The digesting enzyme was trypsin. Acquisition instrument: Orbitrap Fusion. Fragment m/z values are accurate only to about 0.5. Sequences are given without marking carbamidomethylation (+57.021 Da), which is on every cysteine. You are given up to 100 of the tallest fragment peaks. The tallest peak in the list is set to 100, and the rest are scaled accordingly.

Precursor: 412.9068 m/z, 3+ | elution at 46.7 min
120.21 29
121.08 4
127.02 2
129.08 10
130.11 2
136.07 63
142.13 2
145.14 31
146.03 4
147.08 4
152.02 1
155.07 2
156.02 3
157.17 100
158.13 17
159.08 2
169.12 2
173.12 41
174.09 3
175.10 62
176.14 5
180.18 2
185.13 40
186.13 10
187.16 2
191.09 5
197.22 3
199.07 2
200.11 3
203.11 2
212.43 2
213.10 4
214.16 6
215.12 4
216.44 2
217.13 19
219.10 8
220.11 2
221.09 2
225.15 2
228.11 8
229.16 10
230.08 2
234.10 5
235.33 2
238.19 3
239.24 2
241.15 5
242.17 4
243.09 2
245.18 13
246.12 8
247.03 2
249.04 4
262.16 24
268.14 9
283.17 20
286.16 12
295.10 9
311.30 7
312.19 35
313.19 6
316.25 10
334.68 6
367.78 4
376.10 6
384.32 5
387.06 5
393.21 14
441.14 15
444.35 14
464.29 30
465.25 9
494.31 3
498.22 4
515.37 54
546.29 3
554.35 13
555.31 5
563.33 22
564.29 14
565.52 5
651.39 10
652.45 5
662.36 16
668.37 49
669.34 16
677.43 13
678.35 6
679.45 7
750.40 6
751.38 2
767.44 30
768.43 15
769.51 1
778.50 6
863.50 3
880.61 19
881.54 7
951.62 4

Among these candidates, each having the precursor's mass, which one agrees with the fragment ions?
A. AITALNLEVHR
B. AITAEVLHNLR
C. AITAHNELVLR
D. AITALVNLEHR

Answer: D, AITALVNLEHR. Matched b and y ions stand at 9 for A, 9 for B, 8 for C and 13 for D.

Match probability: 99%
Interpreted peaks: a2 157.17, y1 175.10, b2 185.13, b3-H2O 268.14, b3 286.16, y2-NH3 295.10, y2 312.19, y5^2+ 334.68, y6^2+ 384.32, y3 441.14, y4 554.35, y4 13C 555.31, y5 668.37, y5 13C 669.34, y6 767.44, y6 13C 768.43, b8-H2O 778.50, y7 880.61, y7 13C 881.54, y8 951.62